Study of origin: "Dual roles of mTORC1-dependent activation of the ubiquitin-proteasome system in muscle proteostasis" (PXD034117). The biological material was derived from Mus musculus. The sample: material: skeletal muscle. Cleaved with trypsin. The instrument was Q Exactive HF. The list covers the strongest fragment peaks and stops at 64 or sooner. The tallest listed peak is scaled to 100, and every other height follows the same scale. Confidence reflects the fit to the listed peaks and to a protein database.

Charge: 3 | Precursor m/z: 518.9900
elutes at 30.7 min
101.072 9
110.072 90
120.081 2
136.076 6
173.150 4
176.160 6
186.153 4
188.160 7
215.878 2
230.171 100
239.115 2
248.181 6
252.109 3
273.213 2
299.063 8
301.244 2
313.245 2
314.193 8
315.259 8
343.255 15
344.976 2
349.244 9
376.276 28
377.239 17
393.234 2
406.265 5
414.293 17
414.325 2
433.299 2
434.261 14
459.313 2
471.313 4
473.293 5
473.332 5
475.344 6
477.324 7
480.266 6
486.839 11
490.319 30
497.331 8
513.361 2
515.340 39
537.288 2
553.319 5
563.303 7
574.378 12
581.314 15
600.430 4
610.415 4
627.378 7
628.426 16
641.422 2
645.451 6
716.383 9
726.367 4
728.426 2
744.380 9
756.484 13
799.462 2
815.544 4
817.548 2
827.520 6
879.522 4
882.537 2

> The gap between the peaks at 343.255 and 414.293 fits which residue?
Spacing 71.038 -> alanine (A), residue mass 71.037.

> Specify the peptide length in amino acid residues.
The peptide is 10 residues long.

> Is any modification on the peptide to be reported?
Yes. To report: a TMT 6/10/11-plex tag on the N-terminus and a TMT 6/10/11-plex tag on K10.

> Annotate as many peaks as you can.
m/z 376.28: y1
m/z 490.32: y2
m/z 627.38: y3
m/z 314.19: y3²⁺
m/z 728.43: y4
m/z 799.46: y5
m/z 343.26: b1
m/z 414.29: b2
m/z 515.34: b3
m/z 628.43: b4
m/z 756.48: b5
m/z 827.52: b6
m/z 473.29: y2-NH3
m/z 497.33: b3-H2O
m/z 610.42: b4-H2O
m/z 315.26: a1
m/z 600.43: a4
m/z 239.12: internal TH
m/z 252.11: internal HN
m/z 101.07: Imm-Q
m/z 110.07: Imm-H
m/z 230.17: tag ion

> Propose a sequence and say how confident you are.
(+229.16)-LATLQATHNK(+229.16)
Match probability: 0.90